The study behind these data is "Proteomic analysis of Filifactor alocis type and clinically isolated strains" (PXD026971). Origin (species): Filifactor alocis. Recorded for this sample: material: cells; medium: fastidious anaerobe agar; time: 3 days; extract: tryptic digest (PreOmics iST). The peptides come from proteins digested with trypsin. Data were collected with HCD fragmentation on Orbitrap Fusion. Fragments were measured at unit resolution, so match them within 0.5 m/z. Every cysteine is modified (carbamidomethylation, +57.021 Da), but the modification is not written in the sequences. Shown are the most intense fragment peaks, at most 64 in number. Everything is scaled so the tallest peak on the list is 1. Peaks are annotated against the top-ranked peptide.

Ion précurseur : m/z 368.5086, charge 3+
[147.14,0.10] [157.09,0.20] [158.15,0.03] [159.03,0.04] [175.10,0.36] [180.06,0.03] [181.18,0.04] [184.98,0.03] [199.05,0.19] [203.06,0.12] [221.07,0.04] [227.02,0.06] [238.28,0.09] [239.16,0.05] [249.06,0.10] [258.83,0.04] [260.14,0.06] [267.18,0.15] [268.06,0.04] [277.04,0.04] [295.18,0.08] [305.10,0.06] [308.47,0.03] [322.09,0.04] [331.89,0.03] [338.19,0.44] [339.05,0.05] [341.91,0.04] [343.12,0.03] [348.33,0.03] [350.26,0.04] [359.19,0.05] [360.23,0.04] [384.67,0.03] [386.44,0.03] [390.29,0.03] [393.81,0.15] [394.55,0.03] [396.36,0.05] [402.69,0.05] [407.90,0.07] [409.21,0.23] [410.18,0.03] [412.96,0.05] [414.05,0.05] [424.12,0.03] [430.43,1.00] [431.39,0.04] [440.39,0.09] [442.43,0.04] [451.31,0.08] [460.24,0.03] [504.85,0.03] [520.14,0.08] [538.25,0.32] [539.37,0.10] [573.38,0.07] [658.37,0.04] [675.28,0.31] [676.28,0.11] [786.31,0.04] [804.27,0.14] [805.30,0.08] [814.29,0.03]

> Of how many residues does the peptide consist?
9 amino acid residues.

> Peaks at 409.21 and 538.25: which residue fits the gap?
The separation is 129.04, consistent with glutamate (E) at residue mass 129.04.

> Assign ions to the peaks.
  157.09 y1-H2O
  175.10 y1
  203.06 b2
  305.10 y2-NH3
  322.09 y2
  338.19 y5(2+)
  393.81 y6-H2O(2+)
  402.69 y6(2+)
  409.21 y3
  410.18 y3 M+1
  451.31 y7(2+)
  538.25 y4
  539.37 y4 M+1
  675.28 y5
  676.28 y5 M+1
  804.27 y6
  805.30 y6 M+1

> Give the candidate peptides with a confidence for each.
TTPEHESFR
Certainty: 99%
Other candidates: nothing close

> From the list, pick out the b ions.
b2.

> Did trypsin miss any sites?
It has none.

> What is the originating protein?
Rubredoxin (HMPREF0389_01462, D6GTM4), residues 5 to 13.